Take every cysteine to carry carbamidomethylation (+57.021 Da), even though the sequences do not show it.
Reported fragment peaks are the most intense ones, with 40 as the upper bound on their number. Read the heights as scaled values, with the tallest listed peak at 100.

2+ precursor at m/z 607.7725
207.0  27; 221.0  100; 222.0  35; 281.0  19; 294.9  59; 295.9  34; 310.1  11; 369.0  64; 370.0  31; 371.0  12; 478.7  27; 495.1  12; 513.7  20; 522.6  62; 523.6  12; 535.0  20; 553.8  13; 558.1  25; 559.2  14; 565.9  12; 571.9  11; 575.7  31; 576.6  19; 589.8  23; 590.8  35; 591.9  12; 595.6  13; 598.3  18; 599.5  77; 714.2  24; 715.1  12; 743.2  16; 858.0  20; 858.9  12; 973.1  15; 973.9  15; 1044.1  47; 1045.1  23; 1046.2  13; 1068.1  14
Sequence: VAADDTM(ox)NAYK, confident
Chemical formula: C50H79N13O20S | Calculated mass: 1213.5285 Da | Precursor mass error: +1.6 ppm | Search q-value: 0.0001 | Neutral mass: 1213.530 Da
Peak labels:
y2: 310.1
y4: 495.1
y9^2: 522.6
y10^2: 558.1
precursor-NH3^2: 599.5
y6: 743.2
y7: 858.0
y7 13C: 858.9
y8: 973.1
y9: 1044.1
y9 13C: 1045.1
b10: 1068.1

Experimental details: Digestion: trypsin. Fragmentation = CID. The fragment scans are low resolution (about ±0.5 m/z).